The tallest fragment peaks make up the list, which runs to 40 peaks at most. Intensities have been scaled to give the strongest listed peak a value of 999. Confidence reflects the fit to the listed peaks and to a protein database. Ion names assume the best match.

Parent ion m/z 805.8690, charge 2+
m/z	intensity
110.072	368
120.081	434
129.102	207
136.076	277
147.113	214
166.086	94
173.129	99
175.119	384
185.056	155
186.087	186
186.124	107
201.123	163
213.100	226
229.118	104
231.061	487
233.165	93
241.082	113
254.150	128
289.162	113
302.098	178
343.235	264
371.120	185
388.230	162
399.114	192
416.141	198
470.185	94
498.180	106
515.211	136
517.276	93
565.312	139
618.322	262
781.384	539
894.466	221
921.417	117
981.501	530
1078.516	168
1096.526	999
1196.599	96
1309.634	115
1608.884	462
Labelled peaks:
175.119	y1 +R
289.162	y2 +N
388.230	y3 +V
517.276	y4 +E
618.322	y5 +T
781.384	y6 +Y
894.466	y7 +L
981.501	y8 +S
1096.526	y9 +D
1309.634	y11 +NV
231.061	b2 +N(+0.98)D
302.098	b3 +A
416.141	b4 +N
515.211	b5 +V
1078.516	y9-H2O
399.114	b4-NH3
498.180	b5-NH3
173.129	internal-SL-CO
186.087	internal-AN
201.123	internal-SL
229.118	internal-EV
136.076	imm. Y
Candidate: N(+0.98)DANVDSLYTEVNR
Probability: 95%
Alternatives: none in contention
Modifications: deamidation on N1; Elemental formula: C66H103N19O28; Calculated monoisotopic mass: 1609.7220 Da; Mass error: +0.9 ppm; Matched intensity: 62%; Bond coverage: 12 of 13; Organism: Spodoptera frugiperda; Neutral mass: 1609.723 Da

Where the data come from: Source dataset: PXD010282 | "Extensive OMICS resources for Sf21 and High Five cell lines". Organisms in this study: Spodoptera frugiperda and Trichoplusia ni. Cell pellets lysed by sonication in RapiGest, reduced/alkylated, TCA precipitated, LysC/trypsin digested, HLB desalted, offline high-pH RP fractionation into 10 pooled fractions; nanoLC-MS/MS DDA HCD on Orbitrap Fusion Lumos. Experimental condition: strain: Sf21; material: cells; extract: tryptic peptides, high pH reversed-phase prefractionated; method: MaxQuant Andromeda peak list, HCD FTMS. Digestion was done with trypsin. Multiply charged fragments may be listed at their singly charged m/z, since the data were charge-deconvoluted.